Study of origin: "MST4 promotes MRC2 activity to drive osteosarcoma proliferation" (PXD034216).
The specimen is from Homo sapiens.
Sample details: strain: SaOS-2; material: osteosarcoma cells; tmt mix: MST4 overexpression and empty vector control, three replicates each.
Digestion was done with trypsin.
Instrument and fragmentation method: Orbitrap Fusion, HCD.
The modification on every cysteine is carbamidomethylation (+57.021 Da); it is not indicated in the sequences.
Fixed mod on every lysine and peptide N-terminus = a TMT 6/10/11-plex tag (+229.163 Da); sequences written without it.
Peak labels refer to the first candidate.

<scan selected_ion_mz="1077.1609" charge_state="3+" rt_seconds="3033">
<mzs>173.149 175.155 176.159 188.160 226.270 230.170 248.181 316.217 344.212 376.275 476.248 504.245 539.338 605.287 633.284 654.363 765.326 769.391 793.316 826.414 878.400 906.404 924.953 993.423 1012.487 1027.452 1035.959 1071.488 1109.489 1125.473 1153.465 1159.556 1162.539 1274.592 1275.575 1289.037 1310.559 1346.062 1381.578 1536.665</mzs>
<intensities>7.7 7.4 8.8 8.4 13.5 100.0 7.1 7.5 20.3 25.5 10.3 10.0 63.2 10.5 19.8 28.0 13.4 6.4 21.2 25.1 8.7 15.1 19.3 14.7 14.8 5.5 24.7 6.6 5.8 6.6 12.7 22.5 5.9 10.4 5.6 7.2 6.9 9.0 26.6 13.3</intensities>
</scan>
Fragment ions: 230.17 = whole tag, 316.22 = a1, 344.21 = b1, 376.28 = y1, 476.25 = a2, 504.25 = b2, 539.34 = y2, 605.29 = a3, 633.28 = b3, 654.36 = y3, 765.33 = a4, 769.39 = y4, 793.32 = b4, 826.41 = y5, 878.40 = a5, 906.40 = b5, 924.95 = y11^2+, 993.42 = b6, 1012.49 = y6, 1027.45 = b13-17^2+, 1035.96 = b13^2+, 1071.49 = p-17^3+, 1109.49 = b14^2+, 1125.47 = a7, 1153.47 = b7, 1159.56 = y7, 1162.54 = y15^2+, 1274.59 = y8, 1346.06 = b18^2+, 1381.58 = b9
Candidates, best first:
  NCECLSCIDCGKDFWGDDYK (very high)
Theoretical neutral mass: 3228.4593 Da; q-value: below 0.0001; From protein: Cell growth-regulating nucleolar protein (LYAR, Q9NX58)